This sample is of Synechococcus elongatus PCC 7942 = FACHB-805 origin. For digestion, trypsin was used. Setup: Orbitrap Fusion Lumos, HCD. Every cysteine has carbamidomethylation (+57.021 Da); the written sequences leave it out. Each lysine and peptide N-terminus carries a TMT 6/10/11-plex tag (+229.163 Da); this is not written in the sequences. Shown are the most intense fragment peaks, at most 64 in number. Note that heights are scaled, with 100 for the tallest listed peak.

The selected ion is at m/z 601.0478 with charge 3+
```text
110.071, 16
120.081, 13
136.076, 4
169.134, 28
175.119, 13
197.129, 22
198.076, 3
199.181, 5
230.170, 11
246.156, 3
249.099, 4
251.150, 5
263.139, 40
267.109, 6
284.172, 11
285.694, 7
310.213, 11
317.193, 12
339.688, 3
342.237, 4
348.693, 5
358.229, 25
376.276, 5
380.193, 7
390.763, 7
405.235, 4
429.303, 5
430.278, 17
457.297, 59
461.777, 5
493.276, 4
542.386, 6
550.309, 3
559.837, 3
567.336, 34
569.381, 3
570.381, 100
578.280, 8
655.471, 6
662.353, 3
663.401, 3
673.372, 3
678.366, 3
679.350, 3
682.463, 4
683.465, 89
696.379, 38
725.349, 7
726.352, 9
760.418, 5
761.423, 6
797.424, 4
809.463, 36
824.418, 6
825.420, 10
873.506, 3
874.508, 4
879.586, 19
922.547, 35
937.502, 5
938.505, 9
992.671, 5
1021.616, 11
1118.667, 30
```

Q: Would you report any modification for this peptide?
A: None to report.

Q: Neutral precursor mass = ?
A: First m/z − 1.00728, then × 3: 1800.122 Da.

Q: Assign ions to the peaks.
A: y1 +R (175.119), y2 +A (246.156), y3 +A (317.193), y4 +L (430.278), y5 +H (567.336), y5 2+ (284.172), y6 +E (696.379), y6 2+ (348.693), y7 +I (809.463), y7 2+ (405.235), y8 +L (922.547), y8 2+ (461.777), y9 +V (1021.616), y10 +P (1118.667), y10 2+ (559.837), b1 +Q (358.229), b2 +V (457.297), b3 +L (570.381), b4 +I (683.465), b6 +PV (879.586), b7 +L (992.671), y5-NH3 (550.309), y6-H2O (678.366), y6-NH3 (679.350), y6-H2O 2+ (339.688), a2 (429.303), a3 (542.386), a4 (655.471), internal-PV-CO (169.134), internal-PV (197.129), internal-EH-H2O (249.099), internal-HL (251.150), internal-EH (267.109), internal-IPV (310.213), internal-IEH (380.193), internal-LIEH (493.276), immonium H (110.071), whole tag (230.170)

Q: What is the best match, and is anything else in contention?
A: QVLIPVLIEHLAAR
Probability: 99%

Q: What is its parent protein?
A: Phosphoglucomutase (Synpcc7942_1268, Q31NS1), residues 279 to 292.